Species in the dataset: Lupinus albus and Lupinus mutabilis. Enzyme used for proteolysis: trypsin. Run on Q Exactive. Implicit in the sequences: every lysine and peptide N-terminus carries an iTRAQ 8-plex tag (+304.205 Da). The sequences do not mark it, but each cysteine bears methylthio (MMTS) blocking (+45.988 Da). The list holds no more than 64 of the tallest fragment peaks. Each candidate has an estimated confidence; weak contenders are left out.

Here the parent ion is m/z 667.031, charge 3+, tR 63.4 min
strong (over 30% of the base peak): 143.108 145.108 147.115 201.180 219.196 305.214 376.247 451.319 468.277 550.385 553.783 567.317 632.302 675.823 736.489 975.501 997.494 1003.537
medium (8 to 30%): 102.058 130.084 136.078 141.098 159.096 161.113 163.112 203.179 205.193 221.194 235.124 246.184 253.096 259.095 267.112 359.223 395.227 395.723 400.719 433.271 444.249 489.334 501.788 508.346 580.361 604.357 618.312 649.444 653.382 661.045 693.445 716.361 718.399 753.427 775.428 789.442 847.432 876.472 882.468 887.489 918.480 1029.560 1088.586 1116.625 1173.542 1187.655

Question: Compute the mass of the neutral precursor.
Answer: 1998.071 Da, calculated as (m/z − 1.00728) × 3.

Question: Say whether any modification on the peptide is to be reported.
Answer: Nope.

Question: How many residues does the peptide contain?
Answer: 11 amino acid residues.

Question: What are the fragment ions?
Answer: 451.32: y1, 550.39: y2, 736.49: y4, 433.27: y5++, 468.28: b1, 753.43: b3, 882.47: b4, 997.49: b5, 632.30: b7++, 675.82: b8++, 136.08: immonium Y, 305.21: intact tag

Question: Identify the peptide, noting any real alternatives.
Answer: YVWEDHESVVK (0.99)

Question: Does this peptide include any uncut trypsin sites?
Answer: Missed cleavages: none.